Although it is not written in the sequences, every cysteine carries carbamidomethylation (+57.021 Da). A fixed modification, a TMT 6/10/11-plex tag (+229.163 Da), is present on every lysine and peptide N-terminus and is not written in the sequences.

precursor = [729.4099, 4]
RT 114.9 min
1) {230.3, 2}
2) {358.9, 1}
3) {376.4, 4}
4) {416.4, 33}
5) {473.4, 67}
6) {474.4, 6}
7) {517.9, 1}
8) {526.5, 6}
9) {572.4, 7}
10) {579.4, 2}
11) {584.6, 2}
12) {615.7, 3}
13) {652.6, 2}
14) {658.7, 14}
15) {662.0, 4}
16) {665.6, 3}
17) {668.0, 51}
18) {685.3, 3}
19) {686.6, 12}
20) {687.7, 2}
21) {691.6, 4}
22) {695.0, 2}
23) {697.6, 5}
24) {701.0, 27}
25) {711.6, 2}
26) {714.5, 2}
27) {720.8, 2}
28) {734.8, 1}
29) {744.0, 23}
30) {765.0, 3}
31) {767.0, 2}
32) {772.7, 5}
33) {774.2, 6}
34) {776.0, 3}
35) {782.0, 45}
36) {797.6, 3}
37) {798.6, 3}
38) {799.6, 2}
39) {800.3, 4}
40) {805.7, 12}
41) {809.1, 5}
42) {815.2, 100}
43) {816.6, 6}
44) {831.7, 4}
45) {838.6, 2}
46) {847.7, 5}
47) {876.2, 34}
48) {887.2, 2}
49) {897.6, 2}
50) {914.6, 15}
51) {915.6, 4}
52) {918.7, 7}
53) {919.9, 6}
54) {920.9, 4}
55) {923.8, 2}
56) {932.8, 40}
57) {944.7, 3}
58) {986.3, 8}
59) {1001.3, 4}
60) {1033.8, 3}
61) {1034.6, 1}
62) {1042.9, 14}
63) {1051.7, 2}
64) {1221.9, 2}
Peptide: KEDLPTSSETFGLHVENVPK (prob. 99%)
PTMs: only the fixed ones
Elemental formula: C122[13C]12H215N28[15N]3O40
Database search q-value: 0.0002
From protein: PHD finger protein 20-like protein 1 (PHF20L1, A8MW92)
Residues: 230-249
Organism: Homo sapiens
Residues whose order the peaks leave open: K1-D3, P5-S8, E9-T10
Assignments: 815.2: b18^3 | 473.4: y2 | 668.0: b14^3 | 782.0: b17^3 | 932.8: b13^2 | 876.2: b12^2 | 416.4: b3^2 | 701.0: b15^3 | 744.0: b16^3 | 914.6: y6 | 1042.9: y17^2 | 658.7: b8^2 | 686.6: y4 | 986.3: y16^2 | 572.4: y3 | 474.4: y2 isotope | 774.2: b10^2 | 526.5: y7^2 | 847.7: b11^2 | 376.4: y1 | 915.6: y6 isotope | 831.7: b3 | 944.7: b4 | 765.0: b10-H2O^2 | 1051.7: y7 | 687.7: y4 isotope

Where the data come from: Biological source: Homo sapiens. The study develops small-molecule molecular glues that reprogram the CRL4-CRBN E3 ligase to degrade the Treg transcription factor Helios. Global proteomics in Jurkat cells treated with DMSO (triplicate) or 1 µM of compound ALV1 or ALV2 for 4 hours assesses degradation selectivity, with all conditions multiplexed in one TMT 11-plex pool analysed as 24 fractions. Digestion of the proteins employed trypsin. The fragmentation method was CID, and the measurements were made on Orbitrap Fusion Lumos. Fragment tolerance: 0.5 m/z.